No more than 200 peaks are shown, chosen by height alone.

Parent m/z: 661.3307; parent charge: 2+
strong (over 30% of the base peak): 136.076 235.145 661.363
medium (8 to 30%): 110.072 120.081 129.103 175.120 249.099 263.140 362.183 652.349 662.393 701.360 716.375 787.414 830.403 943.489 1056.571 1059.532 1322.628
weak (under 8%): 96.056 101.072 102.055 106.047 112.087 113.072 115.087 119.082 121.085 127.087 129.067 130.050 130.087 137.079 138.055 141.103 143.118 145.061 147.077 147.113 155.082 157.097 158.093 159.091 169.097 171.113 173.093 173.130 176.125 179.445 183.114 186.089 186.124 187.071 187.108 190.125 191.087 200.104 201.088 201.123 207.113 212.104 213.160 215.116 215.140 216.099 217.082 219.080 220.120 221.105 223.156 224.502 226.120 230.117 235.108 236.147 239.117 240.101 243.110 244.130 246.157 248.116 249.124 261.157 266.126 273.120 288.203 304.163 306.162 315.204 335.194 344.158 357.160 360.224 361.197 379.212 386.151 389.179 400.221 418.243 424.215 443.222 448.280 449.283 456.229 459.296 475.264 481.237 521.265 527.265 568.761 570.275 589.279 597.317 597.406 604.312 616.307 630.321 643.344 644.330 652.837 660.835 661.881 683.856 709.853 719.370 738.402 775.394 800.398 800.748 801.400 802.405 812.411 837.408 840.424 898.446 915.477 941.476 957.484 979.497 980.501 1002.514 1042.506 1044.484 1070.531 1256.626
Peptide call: YVGSQAPC(+57.02)VVNK
Probability correct: 99%
PTMs: carbamidomethylation on C8
Molecular formula: C57H92N16O18S
Precursor error: -2.1 ppm
Intensity explained: 30%
Bonds covered: 9 of 11
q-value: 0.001
Protein: Rv2525c-like glycoside hydrolase-like domain-containing protein (SRIMR7_18870, A0ABY3Z380)
Species: Streptomyces rimosus
Precursor neutral mass: 1320.647 Da
Cleavage: one end was not made by the enzyme
Residues the ladder does not order: Y1-V2, P7-C8
Marked peaks:
ion	m/z
imm. Q	101.072
y1-18	129.103
y1-17	130.087
imm. Y	136.076
imm. Y+i	137.079
y1	147.113
a2	235.145
a2+i	236.147
y2-17	244.130
y2	261.157
b2	263.140
internal GSQ	273.120
internal GSQA	344.158
internal PC(+57.02)V	357.160
y3	360.224
b4-18	389.179
internal PC(+57.02)VV	456.229
y4	459.296
y10-18(2+)	521.265
internal PC(+57.02)VVN	570.275
y6	716.375
y7	787.414
y8-17	898.446
y8	915.477
y9	1002.514
y10-17	1042.506
b10-17	1044.484
y10	1059.532

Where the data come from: The sample derives from Streptomyces rimosus subsp. rimosus. Recorded for this sample: material: cells. Protease for the digest: trypsin. The measurements were made on Q Exactive HF. Where isotope peaks gave a fragment's charge, it was converted to its singly charged m/z.